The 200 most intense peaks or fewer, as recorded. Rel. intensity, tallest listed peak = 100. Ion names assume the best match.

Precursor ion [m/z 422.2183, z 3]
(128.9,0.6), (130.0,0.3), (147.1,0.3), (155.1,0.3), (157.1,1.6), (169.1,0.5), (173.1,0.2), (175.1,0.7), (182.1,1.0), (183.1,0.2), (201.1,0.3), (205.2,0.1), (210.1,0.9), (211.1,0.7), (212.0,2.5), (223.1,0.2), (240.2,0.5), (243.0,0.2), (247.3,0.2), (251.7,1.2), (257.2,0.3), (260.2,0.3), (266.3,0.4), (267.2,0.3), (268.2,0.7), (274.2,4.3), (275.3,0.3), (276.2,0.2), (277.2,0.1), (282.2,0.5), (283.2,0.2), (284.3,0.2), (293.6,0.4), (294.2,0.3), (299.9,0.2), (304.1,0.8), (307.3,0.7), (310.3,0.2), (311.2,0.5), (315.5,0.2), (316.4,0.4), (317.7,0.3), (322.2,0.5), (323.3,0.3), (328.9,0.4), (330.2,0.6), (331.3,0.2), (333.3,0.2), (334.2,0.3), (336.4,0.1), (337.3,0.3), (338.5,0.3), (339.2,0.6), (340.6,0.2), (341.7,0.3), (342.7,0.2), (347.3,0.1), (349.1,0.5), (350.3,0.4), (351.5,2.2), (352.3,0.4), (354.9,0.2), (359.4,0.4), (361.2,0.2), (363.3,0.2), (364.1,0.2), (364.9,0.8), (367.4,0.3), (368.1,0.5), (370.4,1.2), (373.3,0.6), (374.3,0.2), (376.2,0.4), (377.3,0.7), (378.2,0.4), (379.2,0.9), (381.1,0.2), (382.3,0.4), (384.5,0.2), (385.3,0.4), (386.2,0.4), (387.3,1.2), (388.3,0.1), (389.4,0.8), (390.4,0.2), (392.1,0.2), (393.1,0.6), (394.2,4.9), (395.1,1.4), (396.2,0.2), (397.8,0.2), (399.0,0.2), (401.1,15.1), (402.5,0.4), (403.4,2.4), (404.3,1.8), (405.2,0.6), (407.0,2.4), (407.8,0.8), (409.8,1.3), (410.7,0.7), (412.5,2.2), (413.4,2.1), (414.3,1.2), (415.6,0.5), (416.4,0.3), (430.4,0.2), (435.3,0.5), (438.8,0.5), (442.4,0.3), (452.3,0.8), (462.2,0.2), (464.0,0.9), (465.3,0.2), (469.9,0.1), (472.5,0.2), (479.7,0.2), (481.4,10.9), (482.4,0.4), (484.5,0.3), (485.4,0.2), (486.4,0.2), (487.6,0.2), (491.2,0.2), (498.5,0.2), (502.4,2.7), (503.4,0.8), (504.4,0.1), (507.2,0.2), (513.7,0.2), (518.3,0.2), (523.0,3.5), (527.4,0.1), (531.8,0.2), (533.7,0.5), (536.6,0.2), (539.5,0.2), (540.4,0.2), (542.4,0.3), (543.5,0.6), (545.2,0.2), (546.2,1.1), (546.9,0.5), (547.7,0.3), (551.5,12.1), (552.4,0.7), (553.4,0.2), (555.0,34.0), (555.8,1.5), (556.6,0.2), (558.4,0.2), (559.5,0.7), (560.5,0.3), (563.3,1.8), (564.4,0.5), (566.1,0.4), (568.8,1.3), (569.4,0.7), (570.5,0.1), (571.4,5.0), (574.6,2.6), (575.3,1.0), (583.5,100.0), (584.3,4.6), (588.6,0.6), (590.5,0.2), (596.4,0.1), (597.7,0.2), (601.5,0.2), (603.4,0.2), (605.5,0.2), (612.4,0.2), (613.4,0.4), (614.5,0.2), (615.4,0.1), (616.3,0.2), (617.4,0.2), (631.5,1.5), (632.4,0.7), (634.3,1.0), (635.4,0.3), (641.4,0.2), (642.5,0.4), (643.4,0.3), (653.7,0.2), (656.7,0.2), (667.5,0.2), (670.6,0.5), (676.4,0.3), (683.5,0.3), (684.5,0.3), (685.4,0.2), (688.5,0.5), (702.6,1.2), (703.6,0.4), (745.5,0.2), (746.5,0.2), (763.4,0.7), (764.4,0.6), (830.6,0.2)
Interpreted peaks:
403.4: y3
502.4: y4
481.4: y8 2+
555.0: y9 2+
583.5: y10 2+
407.0: y7-H2O 2+
503.4: y4 13C
Peptide: VGM[Oxidation]MQAEVQKK (probable) or VGMM[Oxidation]QAEVQKK (unlikely)
Modifications: oxidation on M3 | Monoisotopic mass: 1263.6315 Da | Share of listed intensity explained: 52% | Cleavages seen: 5 of 10 | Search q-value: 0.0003 | Neutral mass: 1263.633 Da | Order not fixed by the main ion series: M4-E7, Q9-K11

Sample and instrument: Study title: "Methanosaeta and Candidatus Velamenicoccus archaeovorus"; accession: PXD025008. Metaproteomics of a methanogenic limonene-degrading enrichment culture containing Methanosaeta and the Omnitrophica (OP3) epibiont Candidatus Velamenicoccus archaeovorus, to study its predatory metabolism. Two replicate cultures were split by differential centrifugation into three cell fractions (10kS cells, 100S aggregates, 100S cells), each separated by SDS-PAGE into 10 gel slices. The sample was digested using trypsin. Instrument: LTQ Orbitrap Velos, CID. The fragment scans are low resolution (about ±0.5 m/z).